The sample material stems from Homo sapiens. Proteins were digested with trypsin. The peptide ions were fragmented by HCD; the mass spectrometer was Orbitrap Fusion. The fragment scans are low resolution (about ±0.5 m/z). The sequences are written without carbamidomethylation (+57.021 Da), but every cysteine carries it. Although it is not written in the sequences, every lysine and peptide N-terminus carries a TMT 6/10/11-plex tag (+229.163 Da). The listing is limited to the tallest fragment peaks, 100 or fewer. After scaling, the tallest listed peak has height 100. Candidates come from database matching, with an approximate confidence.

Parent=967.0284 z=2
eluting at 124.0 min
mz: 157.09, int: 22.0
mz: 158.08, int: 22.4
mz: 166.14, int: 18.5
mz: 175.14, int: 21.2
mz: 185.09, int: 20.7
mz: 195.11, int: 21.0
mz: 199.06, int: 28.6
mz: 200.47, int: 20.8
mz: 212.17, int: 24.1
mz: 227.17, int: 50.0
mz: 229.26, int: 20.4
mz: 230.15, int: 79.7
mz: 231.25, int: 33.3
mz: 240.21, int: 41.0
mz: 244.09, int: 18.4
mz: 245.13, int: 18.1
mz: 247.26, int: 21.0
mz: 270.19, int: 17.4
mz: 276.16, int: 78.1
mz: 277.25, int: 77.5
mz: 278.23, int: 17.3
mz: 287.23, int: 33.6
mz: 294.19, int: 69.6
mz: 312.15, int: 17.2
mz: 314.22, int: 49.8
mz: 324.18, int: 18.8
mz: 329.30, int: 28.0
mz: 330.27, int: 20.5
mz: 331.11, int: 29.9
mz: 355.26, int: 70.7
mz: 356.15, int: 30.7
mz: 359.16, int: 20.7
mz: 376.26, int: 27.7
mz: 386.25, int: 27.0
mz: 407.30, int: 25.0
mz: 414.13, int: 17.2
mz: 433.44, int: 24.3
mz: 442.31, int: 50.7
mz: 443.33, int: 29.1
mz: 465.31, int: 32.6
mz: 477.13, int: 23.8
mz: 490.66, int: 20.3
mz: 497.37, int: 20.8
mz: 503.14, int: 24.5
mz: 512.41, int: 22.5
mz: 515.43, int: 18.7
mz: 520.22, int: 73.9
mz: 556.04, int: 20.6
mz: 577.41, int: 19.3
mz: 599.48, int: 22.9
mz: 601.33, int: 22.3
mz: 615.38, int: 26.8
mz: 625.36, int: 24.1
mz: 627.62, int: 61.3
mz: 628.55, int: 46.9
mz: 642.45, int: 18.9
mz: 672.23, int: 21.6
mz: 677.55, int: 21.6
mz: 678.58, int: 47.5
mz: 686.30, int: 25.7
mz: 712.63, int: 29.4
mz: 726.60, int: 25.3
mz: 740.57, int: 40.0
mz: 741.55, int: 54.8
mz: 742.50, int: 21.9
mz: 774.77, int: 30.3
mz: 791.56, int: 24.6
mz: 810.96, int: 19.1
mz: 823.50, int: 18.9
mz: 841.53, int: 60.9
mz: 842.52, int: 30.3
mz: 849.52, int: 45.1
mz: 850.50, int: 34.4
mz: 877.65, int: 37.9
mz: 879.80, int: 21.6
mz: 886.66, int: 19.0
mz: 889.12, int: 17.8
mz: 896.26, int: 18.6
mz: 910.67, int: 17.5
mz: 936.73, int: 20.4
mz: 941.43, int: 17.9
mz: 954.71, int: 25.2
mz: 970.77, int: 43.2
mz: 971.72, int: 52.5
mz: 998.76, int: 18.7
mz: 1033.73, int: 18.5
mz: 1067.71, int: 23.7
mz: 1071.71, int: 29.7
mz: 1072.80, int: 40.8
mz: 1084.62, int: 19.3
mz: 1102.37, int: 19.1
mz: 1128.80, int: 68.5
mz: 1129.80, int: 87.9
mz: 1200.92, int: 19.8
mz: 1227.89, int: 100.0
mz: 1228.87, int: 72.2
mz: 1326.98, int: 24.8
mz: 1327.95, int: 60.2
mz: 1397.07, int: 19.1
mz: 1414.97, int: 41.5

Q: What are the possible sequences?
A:
  VLGQLTETGVVSPEQF: high

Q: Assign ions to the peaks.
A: 166.14 y1; 276.16 y2-H2O; 294.19 y2; 329.30 b1; 442.31 b2; 520.22 y4; 599.48 a4; 627.62 b4; 712.63 a5; 740.57 b5; 823.50 b6-H2O; 841.53 b6; 842.52 b6 M+1; 970.77 b7; 1071.71 b8; 1128.80 b9; 1227.89 b10; 1228.87 b10 M+1; 1326.98 b11

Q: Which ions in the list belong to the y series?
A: y1, y2 and y4.